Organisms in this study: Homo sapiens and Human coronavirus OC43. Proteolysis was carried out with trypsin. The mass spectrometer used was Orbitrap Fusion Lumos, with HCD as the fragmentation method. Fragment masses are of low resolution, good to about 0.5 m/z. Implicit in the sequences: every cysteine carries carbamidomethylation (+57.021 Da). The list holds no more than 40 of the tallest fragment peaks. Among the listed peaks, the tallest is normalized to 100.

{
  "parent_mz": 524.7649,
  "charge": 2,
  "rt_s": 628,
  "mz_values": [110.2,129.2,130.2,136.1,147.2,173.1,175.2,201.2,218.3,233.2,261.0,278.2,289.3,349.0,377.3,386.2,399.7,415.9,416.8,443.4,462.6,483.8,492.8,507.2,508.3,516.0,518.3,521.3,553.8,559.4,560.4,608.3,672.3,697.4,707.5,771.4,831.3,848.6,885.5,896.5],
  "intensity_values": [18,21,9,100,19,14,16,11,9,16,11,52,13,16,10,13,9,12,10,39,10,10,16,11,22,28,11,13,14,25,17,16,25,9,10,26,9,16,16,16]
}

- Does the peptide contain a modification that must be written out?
  Yes. Present: oxidation on M4.

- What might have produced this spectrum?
  YNVM(ox)HVAAK
Match confidence: 0.99

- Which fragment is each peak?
  * 147.2 = y1
* 218.3 = y2
* 289.3 = y3
* 672.3 = y6
* 771.4 = y7
* 386.2 = y7²⁺
* 885.5 = y8
* 443.4 = y8²⁺
* 278.2 = b2
* 377.3 = b3
* 831.3 = b7
* 129.2 = y1-H2O
* 201.2 = y2-NH3
* 261.0 = b2-NH3
* 507.2 = b4-NH3
* 516.0 = precursor-H2O²⁺
* 110.2 = imm H

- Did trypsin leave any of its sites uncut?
  None present.

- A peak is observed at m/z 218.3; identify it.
  m/z: 218.3 | Ion: y2 | Description: the last 2 residues (AK), charge 1+